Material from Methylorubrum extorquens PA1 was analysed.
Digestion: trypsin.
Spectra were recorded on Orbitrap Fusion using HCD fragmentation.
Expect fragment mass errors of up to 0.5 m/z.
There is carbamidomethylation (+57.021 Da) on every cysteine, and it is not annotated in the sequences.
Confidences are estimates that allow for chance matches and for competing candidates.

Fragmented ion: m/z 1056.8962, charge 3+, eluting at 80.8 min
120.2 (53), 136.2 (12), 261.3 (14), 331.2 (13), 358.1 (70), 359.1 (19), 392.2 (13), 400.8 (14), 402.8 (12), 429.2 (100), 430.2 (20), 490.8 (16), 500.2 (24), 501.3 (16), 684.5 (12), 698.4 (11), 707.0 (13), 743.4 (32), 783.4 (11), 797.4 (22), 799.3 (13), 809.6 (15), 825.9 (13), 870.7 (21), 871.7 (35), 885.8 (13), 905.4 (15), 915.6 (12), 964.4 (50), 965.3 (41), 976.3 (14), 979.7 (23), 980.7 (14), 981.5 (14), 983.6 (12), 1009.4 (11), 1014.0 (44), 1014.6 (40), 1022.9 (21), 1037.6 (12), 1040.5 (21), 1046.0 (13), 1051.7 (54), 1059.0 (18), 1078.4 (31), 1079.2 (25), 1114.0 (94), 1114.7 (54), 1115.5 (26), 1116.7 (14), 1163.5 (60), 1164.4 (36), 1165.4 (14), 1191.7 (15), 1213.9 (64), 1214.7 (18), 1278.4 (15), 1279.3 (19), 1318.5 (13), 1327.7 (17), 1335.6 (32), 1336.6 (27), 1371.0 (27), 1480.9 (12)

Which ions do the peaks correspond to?
684.5: y6; 783.4: y7; 392.2: y7++; 979.7: y9; 797.4: y16++; 964.4: y19++; 1014.0: y20++; 1114.0: y22++; 1163.5: y23++; 1213.9: y24++; 809.6: y24+++; 1278.4: y25++; 1371.0: y27++; 358.1: b3; 429.2: b4; 500.2: b5; 743.4: b7; 1014.6: b10; 1046.0: b21++; 1078.4: y21++ or y10; 1335.6: b27++ or y26++; 120.2: F immonium; 359.1: b3 isotope; 430.2: b4 isotope; 980.7: y9 isotope

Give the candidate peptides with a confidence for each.
[Gln->pyro-Glu]-QVFAANETVAEVSVFGGEKGSVPVVANKPVR - high